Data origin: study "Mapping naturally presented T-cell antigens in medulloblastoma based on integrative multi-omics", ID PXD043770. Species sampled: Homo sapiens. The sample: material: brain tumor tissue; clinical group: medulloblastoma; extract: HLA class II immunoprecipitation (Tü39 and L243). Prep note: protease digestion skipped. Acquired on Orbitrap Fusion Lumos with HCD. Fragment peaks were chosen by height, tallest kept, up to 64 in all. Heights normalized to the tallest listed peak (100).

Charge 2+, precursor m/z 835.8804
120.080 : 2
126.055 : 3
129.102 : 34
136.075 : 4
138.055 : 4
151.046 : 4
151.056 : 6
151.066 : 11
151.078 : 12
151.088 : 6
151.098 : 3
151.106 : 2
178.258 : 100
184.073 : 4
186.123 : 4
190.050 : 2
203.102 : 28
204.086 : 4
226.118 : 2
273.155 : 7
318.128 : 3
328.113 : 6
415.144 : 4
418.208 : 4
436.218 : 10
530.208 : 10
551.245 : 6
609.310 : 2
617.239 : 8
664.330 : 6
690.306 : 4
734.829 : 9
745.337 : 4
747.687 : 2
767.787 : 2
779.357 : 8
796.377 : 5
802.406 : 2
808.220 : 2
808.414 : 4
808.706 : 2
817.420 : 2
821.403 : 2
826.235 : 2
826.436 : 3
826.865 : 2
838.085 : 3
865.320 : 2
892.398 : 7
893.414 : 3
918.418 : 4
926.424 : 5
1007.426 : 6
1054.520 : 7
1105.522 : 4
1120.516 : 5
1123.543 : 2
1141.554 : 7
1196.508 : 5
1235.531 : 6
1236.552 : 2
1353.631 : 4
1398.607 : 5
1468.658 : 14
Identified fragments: 203.102: y2 +PS, 318.128: y3 +D, 530.208: y5 +PD, 617.239: y6 +S, 745.337: y7 +K, 892.398: y8 +F, 1007.426: y9 +D, 1120.516: y10 +L, 1235.531: y11 +D, 1398.607: y12 +Y, 273.155: b3 +SGK, 436.218: b4 +Y, 551.245: b5 +D, 664.330: b6 +L, 779.357: b7 +D, 926.424: b8 +F, 1054.520: b9 +K, 1141.554: b10 +S, 1353.631: b12 +PD, 1468.658: b13 +D, 734.829: b13^2+, 415.144: y4-H2O, 418.208: b4-H2O, 1123.543: b10-H2O, 186.123: int(GK), 328.113: int(PDD), 120.080: immonium F, 136.075: immonium Y
Top hit: SGKYDLDFKSPDDPS (0.99)
Chemical formula: C73H107N17O28
Error: -0.5 ppm
Explained intensity: 43%
Protein: Alpha-enolase (ENO1, P06733)
Measured neutral mass: 1669.746 Da
Stretches of unproven order: S1-K3, P11-D12, P14-S15